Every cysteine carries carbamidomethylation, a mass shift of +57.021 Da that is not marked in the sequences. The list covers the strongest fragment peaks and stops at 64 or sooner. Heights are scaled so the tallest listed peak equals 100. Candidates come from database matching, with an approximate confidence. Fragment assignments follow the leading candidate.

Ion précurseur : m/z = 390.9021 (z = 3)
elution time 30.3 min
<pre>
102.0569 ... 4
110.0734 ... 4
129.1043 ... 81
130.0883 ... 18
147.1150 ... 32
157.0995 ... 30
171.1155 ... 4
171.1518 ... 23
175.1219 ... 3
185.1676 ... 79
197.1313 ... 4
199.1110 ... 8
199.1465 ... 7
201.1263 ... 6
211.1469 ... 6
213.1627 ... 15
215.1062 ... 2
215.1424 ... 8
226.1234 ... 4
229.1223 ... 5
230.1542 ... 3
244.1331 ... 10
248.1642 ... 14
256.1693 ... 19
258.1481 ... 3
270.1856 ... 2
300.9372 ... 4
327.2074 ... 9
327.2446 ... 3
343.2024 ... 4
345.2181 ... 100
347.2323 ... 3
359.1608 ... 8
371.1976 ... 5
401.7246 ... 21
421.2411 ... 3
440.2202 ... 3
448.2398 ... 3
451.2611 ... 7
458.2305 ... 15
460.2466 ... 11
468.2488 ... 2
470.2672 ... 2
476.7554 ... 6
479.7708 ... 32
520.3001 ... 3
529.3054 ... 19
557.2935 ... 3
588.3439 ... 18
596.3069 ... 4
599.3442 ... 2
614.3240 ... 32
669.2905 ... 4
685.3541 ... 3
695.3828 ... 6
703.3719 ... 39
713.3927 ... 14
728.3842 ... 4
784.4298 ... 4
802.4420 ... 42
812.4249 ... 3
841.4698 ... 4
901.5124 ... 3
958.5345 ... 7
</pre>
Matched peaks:
- 147.1150: y1
- 248.1642: y2
- 345.2181: y3
- 460.2466: y4
- 588.3439: y5
- 703.3719: y6
- 802.4420: y7
- 401.7246: y7^2
- 901.5124: y8
- 451.2611: y8^2
- 958.5345: y9
- 479.7708: y9^2
- 529.3054: y10^2
- 213.1627: b2
- 270.1856: b3
- 129.1043: y1-18
- 130.0883: y1-17
- 230.1542: y2-18
- 327.2074: y3-18
- 784.4298: y7-18
- 520.3001: y10-18^2
- 185.1676: a2
- 157.0995: internal-VG
- 171.1155: internal-PT-28
- 171.1518: internal-VV-28
- 199.1110: internal-PT
- 199.1465: internal-VV
- 215.1062: internal-VD
- 244.1331: internal-DK
- 256.1693: internal-VGV
- 343.2024: internal-VDK
- 359.1608: internal-DKD
- 371.1976: internal-GVVD
- 458.2305: internal-VDKD
Proposed sequence: IVGVVDKDPTK
Chance of being right: 99%
Modified residues: none
Elemental formula: C52H91N13O17
Error: +16.1 ppm
Explained intensity: 82%
Backbone bonds with an ion: 10 of 10
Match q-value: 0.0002
Source protein: Polysaccharide biosynthesis protein (CKN69_01930, A0A2R7ZYX8)
Location: 168-178
Organism: Carnobacterium divergens
Measured neutral mass: 1169.684 Da
Residues the ladder does not order: none

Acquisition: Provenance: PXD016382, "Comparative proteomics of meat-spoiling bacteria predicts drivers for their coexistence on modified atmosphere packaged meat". Recorded for this sample: material: bacterial cells; medium: meat simulation medium; time: exponential growth phase. enzyme=trypsin. MS instrument: Q Exactive HF-X | fragmentation: HCD.